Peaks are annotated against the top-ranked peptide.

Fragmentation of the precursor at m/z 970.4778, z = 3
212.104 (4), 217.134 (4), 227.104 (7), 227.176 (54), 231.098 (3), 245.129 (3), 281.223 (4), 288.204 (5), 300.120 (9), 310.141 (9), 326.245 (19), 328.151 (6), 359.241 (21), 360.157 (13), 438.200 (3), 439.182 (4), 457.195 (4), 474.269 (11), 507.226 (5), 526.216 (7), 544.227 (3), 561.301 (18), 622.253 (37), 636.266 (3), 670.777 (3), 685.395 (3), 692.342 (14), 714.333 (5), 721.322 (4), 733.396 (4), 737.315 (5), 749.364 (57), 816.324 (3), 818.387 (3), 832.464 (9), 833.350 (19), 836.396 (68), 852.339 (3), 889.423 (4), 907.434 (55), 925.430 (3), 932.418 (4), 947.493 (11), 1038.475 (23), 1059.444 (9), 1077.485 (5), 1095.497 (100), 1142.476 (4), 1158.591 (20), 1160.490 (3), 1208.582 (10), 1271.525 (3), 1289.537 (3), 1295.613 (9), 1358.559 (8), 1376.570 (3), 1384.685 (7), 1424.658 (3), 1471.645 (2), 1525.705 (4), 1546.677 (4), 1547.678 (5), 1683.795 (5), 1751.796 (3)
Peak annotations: 288.204 [y2+], 359.241 [y3+], 474.269 [y4+], 561.301 [y5+], 692.342 [y6+], 749.364 [y7+], 836.396 [y8+], 907.434 [y9+], 1038.475 [y10+], 1095.497 [y11+], 1208.582 [y12+], 1295.613 [y13+], 1424.658 [y14+], 1525.705 [y15+], 1751.796 [y17+], 227.176 [b2+], 326.245 [b3+], 685.395 [b6+], 832.464 [b7+], 947.493 [b8+], 1158.591 [b10+], 1384.685 [b12+], 818.387 [y8-H2O+], 889.423 [y9-H2O+], 1077.485 [y11-H2O+], 1683.795 [b15-H2O+], 212.104 [int(PN)], 217.134 [int(PF-CO)], 227.104 [int(PE)], 231.098 [int(ET)], 245.129 [int(PF)], 310.141 [int(PET-H2O)], 328.151 [int(PET)], 360.157 [int(PFD)], 438.200 [int(PNPE)], 457.195 [int(PETE)], 507.226 [int(PFDF)], 544.227 [int(PETES)], 622.253 [int(PFDFD)]
Peptide candidates:
  LLVPFDFDPNPETESLGMASGMSDALR, probability 90%
Calculated monoisotopic mass: 2908.3623 Da
Error: +16.9 ppm
Explained intensity: 84%
Protein's organism: Homo sapiens
Precursor neutral mass: 2908.412 Da

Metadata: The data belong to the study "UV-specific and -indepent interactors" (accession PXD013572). Sample source (organism): Homo sapiens. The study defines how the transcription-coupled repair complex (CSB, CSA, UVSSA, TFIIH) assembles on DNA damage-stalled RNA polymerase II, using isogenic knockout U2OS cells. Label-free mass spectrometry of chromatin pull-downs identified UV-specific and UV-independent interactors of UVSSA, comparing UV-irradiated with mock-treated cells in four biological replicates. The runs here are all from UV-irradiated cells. Recorded for this sample: strain: U2OS Flp-In/T-REx; material: cells, chromatin-enriched fraction; treatment: UV-C irradiation; dose: 20 J/m2; time: 1 h after UV; medium: DMEM with 10% fetal bovine serum. Protease: trypsin. Fragmentation was carried out by HCD, with Q Exactive as the instrument.